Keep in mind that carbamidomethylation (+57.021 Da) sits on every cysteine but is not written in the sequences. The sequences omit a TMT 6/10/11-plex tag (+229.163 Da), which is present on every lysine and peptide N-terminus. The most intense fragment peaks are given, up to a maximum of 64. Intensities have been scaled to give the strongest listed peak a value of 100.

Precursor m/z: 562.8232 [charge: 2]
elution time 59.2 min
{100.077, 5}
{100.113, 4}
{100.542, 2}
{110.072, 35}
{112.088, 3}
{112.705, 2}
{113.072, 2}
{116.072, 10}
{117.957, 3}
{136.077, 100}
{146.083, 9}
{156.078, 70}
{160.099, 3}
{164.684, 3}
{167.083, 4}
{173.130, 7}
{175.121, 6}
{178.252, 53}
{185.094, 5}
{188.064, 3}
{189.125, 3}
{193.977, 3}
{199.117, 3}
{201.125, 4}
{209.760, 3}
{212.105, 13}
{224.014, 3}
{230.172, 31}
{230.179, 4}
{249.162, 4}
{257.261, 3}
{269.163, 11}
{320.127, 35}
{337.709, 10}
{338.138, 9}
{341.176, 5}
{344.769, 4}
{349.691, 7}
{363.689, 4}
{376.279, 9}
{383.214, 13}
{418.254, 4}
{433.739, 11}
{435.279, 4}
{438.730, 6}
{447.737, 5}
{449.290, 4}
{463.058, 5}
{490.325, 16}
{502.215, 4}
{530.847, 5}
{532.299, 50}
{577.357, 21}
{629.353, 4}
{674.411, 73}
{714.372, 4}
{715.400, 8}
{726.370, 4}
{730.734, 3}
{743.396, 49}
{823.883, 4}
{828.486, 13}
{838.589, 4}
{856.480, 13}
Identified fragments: [(156.078, "y1 +H"), (269.163, "y2 +I"), (418.254, "b2 +TS"), (532.299, "b3 +N"), (629.353, "b4 +P"), (743.396, "b5 +N"), (856.480, "b6 +I"), (726.370, "b5-NH3"), (715.400, "a5"), (828.486, "a6"), (110.072, "imm H"), (230.172, "intact tag")]
Candidate: TSNPNIIH
Certainty: secure
Formula: C46[13C]4H82N13[15N]O15 | Monoisotopic mass: 1123.6189 Da | Precursor error: +11.5 ppm | Intensity explained: 35% | Bond coverage: 6 of 7 | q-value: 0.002 | Organism: Desulfitobacterium hafniense | Neutral mass: 1123.632 Da | Order not shown by the fragments: T1-S2

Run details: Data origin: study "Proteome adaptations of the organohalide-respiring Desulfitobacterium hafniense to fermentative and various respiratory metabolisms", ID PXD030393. Biological source: Desulfitobacterium hafniense DCB-2. The sample: strain: DCB-2; material: cells; extract: OFF-Gel peptide fraction; fraction: 10. Cleavage enzyme: trypsin. The instrument was Orbitrap Fusion Lumos, and the fragmentation method was HCD.